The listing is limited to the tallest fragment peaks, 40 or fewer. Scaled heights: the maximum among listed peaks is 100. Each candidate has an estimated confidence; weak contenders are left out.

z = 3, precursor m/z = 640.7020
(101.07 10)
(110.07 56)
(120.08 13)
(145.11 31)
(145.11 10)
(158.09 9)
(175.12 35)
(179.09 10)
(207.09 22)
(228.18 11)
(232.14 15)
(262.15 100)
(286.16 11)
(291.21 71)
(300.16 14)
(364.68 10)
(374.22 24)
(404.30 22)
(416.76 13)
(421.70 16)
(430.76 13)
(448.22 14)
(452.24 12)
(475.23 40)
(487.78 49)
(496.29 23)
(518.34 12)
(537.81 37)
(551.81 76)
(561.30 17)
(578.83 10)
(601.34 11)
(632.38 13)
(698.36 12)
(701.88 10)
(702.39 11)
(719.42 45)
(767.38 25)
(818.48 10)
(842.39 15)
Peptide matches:
* (itraq4)-SQDK(itraq4)LNQVSNNIK(itraq4) - near certain
Mods: an iTRAQ 4-plex tag on the N-terminus, an iTRAQ 4-plex tag on K4 and an iTRAQ 4-plex tag on K13; Elemental formula: C73[13C]9H142N23[15N]3O26; Calculated mass: 1919.0802 Da; Precursor mass error: +2.1 ppm; Share of listed intensity explained: 48%; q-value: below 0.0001; Measured neutral mass: 1919.084 Da
Explained peaks:
101.07	immonium Q
145.11	cleaved tag
232.14	b1
291.21	y1
374.22	b4²⁺
404.30	y2
430.76	b5²⁺
475.23	b3
487.78	b6²⁺
518.34	y3
551.81	b7²⁺
601.34	b8²⁺
632.38	y4
701.88	b10²⁺
702.39	y5-NH3
719.42	y5
818.48	y6

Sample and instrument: Origin (species): Mus musculus. Digestion protease: trypsin. Which instrument? Q Exactive.